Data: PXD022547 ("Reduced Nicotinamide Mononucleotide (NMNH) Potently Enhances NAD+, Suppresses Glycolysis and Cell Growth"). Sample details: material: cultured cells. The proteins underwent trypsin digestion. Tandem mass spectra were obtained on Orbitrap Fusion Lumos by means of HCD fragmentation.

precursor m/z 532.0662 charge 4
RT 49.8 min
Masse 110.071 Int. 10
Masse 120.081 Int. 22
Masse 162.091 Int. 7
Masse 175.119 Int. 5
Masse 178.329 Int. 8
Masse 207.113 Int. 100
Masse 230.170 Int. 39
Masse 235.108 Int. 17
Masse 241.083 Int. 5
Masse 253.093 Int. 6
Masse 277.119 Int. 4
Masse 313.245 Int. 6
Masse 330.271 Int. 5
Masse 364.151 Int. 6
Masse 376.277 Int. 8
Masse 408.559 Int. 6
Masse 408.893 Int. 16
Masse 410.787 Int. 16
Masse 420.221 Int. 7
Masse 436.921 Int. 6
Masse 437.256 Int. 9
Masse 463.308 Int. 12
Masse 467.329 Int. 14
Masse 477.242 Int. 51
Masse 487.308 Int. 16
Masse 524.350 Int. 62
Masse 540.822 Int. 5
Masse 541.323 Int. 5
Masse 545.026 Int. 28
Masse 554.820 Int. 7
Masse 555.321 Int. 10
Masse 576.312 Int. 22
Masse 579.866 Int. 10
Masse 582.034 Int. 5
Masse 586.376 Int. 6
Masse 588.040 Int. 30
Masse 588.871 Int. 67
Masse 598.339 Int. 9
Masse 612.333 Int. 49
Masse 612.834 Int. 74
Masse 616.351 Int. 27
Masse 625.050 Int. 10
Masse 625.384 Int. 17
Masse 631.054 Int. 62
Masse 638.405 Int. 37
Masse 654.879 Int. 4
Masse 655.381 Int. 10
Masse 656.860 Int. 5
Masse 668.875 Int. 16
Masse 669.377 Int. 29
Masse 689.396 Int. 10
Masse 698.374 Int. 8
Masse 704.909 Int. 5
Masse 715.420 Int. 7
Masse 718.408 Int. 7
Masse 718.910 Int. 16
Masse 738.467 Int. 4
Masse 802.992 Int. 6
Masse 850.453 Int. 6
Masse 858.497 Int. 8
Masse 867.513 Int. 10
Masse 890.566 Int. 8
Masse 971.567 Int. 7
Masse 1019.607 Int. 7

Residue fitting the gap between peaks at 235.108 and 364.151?
Here the gap is 129.043, a match for glutamate (E) with its residue mass of 129.043.

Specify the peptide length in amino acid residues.
The peptide is 12 residues long.

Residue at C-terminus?
That is lysine (K).

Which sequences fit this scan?
  SFEEK[+229.1629]VENLK[+229.1629]SK[+229.1629]: 0.99

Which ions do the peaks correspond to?
207.113 a2, 588.871 y6^2+, 524.350 y5^2+, 631.054 y10^3+, 230.170 intact tag, 638.405 y7^2+, 588.040 y9^3+, 545.026 y8^3+, 616.351 internal EEK[+229.1629], 120.081 imm F, 235.108 b2, 487.308 internal EK[+229.1629], 410.787 y3^2+, 467.329 y4^2+, 463.308 y2, 579.866 y6-H2O^2+, 598.339 internal EEK[+229.1629]-H2O, 376.277 y1, 1019.607 y11^2+, 715.420 internal EEK[+229.1629]V, 850.453 b5, 586.376 internal EK[+229.1629]V, 364.151 b3, 277.119 internal FE

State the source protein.
Tumor protein D52 (TPD52, P55327), residues 176 to 187.